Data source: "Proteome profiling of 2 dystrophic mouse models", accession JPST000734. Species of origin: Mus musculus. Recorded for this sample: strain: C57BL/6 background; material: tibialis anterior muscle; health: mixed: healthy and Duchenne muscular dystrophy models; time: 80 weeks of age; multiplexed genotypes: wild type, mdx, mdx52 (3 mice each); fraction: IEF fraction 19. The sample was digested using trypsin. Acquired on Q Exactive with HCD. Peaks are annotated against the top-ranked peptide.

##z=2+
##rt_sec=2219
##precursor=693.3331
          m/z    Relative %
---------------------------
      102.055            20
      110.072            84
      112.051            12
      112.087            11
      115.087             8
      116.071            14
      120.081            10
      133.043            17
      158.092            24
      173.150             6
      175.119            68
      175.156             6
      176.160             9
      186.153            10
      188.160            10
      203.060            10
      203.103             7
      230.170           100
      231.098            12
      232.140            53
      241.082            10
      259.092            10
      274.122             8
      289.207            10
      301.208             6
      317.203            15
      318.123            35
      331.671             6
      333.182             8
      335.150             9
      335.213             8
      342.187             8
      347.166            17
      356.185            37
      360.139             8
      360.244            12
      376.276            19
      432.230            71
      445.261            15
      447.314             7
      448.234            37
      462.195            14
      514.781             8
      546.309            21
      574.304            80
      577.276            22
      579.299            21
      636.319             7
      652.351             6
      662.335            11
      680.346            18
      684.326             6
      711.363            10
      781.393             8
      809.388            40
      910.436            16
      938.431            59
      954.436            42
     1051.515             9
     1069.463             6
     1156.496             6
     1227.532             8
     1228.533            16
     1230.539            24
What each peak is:
ion	m/z
immonium E	102.055
immonium R-NH3	112.087
immonium F	120.081
immonium C(cam)	133.043
y1-NH3	158.092
y1	175.119
intact tag	230.170
a1	289.207
b1	317.203
y2-NH3	318.123
y2	335.150
internal TEE	360.139
b2	432.230
y3	448.234
y4	577.276
b3	579.299
a4	652.351
b4-H2O	662.335
b4	680.346
precursor-H2O^2+	684.326
a5	781.393
b5	809.388
a6	910.436
b6	938.431
y7	954.436
b7	1051.515
y8	1069.463
Peptide: [TMT6plex]-SDFTEEIC[Carbamidomethyl]R [99%]
Modifications: a TMT 6/10/11-plex tag on the N-terminus and carbamidomethylation on C8
Precursor error: +1.5 ppm
Bond coverage: 8 of 8
Neutral mass: 1384.652 Da
Termini: one end was not made by the enzyme
Residues whose order the peaks leave open: none